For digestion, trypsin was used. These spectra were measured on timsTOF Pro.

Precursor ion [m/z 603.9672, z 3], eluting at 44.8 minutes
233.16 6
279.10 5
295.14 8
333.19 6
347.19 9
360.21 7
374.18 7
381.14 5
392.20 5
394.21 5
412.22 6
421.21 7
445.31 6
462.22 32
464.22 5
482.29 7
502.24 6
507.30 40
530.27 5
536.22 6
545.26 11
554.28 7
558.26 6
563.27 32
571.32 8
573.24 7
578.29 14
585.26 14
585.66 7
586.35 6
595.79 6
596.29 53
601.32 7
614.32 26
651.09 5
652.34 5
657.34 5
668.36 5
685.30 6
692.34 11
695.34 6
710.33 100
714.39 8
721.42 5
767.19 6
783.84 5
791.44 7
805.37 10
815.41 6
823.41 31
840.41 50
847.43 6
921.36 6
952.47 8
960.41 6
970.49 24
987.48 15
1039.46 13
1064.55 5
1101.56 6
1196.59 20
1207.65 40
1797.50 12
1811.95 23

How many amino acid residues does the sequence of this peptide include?
Peptide length = 16 residues.

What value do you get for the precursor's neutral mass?
1808.880 Da, found by subtracting 1.00728 from the m/z and multiplying the difference by 3.

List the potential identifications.
1. NPTVTTPEFLFTN[Deamidated]AEK | high, 98%

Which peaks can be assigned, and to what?
295.14 [b3-H2O]; 347.19 [y3]; 394.21 [b4-H2O]; 412.22 [b4]; 462.22 [y4]; 545.26 [y5-H2O]; 563.27 [y5]; 596.29 [b6-H2O]; 614.32 [b6]; 692.34 [y6-H2O]; 710.33 [y6]; 823.41 [y7]; 840.41 [b8]; 952.47 [y8-H2O]; 970.49 [y8]; 987.48 [b9]; 1196.59 [y10]

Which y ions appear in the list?
y3, y4, y5, y6, y7, y8 and y10.

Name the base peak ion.
The peak at m/z 710.33 is the ion y6, which here means the last 6 residues (FTNAEK), charge 1+.

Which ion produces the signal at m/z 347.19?
That peak, m/z 347.19, is y3: the last 3 residues (AEK), charge 1+.

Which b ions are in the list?
b4, b6, b8 and b9.